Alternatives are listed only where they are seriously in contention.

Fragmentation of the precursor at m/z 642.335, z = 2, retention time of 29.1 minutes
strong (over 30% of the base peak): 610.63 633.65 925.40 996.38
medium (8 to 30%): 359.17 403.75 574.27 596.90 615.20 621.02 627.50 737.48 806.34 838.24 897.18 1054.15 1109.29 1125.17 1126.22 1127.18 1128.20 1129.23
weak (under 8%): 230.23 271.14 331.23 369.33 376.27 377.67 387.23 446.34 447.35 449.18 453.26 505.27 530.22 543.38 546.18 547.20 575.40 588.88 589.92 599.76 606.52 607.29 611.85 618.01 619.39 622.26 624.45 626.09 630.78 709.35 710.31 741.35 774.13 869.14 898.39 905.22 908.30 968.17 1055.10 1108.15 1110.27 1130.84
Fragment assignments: y3+ +VLR = 387.23; y4+ +C[+57.0215] = 547.20; y5+ +Y = 710.31; y6+ +Q = 838.24; y7+ +S = 925.40; b1+ +[+229.1629]-E = 359.17; b2+ +S = 446.34; b3+ +Q = 574.27; b6+ +YC[+57.0215]V = 996.38; y2-NH3+ = 271.14; y4-NH3+ = 530.22; y7-NH3+ = 908.30; a1+ = 331.23; a3+ = 546.18; a4+ = 709.35; p-H2O++ = 633.65; b3+ isotope = 575.40
Best match: [+229.1629]-ESQYC[+57.0215]VLR [0.99]
Modifications: a TMT 6/10/11-plex tag on the N-terminus and carbamidomethylation on C5
Chemical formula: C52[13C]4H91N14[15N]O17S
Matched intensity: 29%
Backbone bonds with an ion: 6 of 7
Source protein: Nesprin-2 (SYNE2, Q8WXH0)
Neutral mass: 1282.655 Da

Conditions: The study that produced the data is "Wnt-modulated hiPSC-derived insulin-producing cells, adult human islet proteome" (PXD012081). Species of origin: Homo sapiens. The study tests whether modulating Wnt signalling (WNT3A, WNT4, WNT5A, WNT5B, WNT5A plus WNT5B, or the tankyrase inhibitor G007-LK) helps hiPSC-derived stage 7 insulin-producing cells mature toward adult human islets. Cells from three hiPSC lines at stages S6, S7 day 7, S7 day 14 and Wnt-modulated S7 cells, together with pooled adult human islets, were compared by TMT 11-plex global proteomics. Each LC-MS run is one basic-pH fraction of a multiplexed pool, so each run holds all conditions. Sample details: run type: fraction series; material: hiPSC-derived pancreatic endocrine cells and adult pancreatic islets (mixed in TMT pool); extract: basic pH reversed-phase peptide fraction. The peptides come from proteins digested with trypsin. Fragmentation by CID; spectra measured on Orbitrap Fusion. Fragment tolerance: 0.5 m/z.